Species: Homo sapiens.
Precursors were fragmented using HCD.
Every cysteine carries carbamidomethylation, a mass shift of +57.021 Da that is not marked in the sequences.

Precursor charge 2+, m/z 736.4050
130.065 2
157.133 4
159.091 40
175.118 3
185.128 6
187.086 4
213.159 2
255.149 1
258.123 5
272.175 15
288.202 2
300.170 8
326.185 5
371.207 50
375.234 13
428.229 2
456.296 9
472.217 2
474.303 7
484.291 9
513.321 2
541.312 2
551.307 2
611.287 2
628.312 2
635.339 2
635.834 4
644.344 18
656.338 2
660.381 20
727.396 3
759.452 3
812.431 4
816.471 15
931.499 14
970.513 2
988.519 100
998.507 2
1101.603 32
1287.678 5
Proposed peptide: LAWIGDGVWVSIR - 99%
PTMs: none
Formula: C70H106N18O17
Calculated monoisotopic mass: 1470.7983 Da
Bond coverage: 11 of 12
Source protein: C-Jun-amino-terminal kinase-interacting protein 3 (MAPK8IP3, Q9UPT6)
Residues: 1094-1106
Organism: Homo sapiens
Precursor neutral mass: 1470.795 Da
Stretches of unproven order: L1-A2
Matched peaks: 157.133 -> a2 | 159.091 -> immonium W | 175.118 -> y1 | 185.128 -> b2 | 258.123 -> internal AW | 272.175 -> internal WI-CO | 288.202 -> y2 | 300.170 -> internal WI | 371.207 -> b3 | 375.234 -> y3 | 428.229 -> internal AWIG | 456.296 -> y4-H2O | 472.217 -> internal WIGD | 474.303 -> y4 | 484.291 -> b4 | 513.321 -> a5 | 541.312 -> b5 | 551.307 -> y10++ | 635.339 -> y11-H2O++ | 635.834 -> y11-NH3++ | 644.344 -> y11++ | 656.338 -> b6 | 660.381 -> y5 | 727.396 -> p-H2O++ | 759.452 -> y6 | 812.431 -> b8 | 816.471 -> y7 | 931.499 -> y8 | 970.513 -> y9-H2O | 988.519 -> y9 | 998.507 -> b9 | 1101.603 -> y10 | 1287.678 -> y11